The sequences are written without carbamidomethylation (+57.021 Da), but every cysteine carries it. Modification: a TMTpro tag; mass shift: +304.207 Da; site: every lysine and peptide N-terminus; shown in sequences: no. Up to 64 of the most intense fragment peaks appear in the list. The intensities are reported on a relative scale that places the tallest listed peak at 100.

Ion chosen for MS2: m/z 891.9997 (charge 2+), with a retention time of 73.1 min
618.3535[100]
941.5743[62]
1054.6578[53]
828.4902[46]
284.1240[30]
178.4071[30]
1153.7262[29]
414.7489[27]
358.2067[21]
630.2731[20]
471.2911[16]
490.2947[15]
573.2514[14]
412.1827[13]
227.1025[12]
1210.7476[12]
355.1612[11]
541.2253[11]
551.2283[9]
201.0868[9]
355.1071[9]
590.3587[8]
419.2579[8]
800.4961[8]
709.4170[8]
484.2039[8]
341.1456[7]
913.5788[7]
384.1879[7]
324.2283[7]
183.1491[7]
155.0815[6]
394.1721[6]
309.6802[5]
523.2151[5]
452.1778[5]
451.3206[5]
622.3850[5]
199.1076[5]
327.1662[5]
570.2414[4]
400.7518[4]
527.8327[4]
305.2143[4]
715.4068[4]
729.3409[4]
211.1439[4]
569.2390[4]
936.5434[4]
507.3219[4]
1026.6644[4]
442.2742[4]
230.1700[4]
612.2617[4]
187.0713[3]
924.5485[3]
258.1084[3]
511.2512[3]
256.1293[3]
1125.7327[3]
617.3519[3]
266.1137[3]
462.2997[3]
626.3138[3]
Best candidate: NAQPLLLVGPEGAEA (prob. 99%)
Calculated mass: 1781.9848 Da
Mass error: +0.0 ppm
Bond coverage: 9 of 14
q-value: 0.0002
Labelled peaks:
618.3535[100] (b3)
941.5743[62] (b6)
1054.6578[53] (b7)
828.4902[46] (b5)
284.1240[30] (int. GPE)
178.4071[30] (unknown)
1153.7262[29] (b8)
414.7489[27] (unknown)
358.2067[21] (unknown)
630.2731[20] (y7)
471.2911[16] (unknown)
490.2947[15] (b2)
573.2514[14] (y6)
412.1827[13] (unknown)
227.1025[12] (int. PE)
1210.7476[12] (b9)
355.1612[11] (int. PEGA)
541.2253[11] (unknown)
551.2283[9] (unknown)
201.0868[9] (y2-H2O)
355.1071[9] (unknown)
590.3587[8] (a3)
419.2579[8] (b1)
800.4961[8] (a5)
709.4170[8] (unknown)
484.2039[8] (int. PEGAE)
341.1456[7] (int. GPEG)
913.5788[7] (a6)
384.1879[7] (unknown)
324.2283[7] (int. PLL)
183.1491[7] (int. PL-CO)
155.0815[6] (int. GP)
394.1721[6] (unknown)
309.6802[5] (unknown)
523.2151[5] (unknown)
452.1778[5] (unknown)
451.3206[5] (unknown)
622.3850[5] (unknown)
199.1076[5] (int. PE-CO)
327.1662[5] (unknown)
570.2414[4] (unknown)
400.7518[4] (unknown)
527.8327[4] (unknown)
305.2143[4] (whole tag)
715.4068[4] (b4)
729.3409[4] (y8)
211.1439[4] (int. PL)
569.2390[4] (unknown)
936.5434[4] (unknown)
507.3219[4] (unknown)
1026.6644[4] (a7)
442.2742[4] (unknown)
230.1700[4] (unknown)
612.2617[4] (y7-H2O)
187.0713[3] (int. EG)
924.5485[3] (b6-NH3)
258.1084[3] (int. EGA)
511.2512[3] (unknown)
256.1293[3] (unknown)
1125.7327[3] (a8)
617.3519[3] (unknown)
266.1137[3] (int. GPE-H2O)
462.2997[3] (a2)
626.3138[3] (unknown)

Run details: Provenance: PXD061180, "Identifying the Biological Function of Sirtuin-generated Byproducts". The analysed material came from Homo sapiens. Protease used: trypsin. Mass spectrometer Orbitrap Fusion Lumos, fragmentation HCD.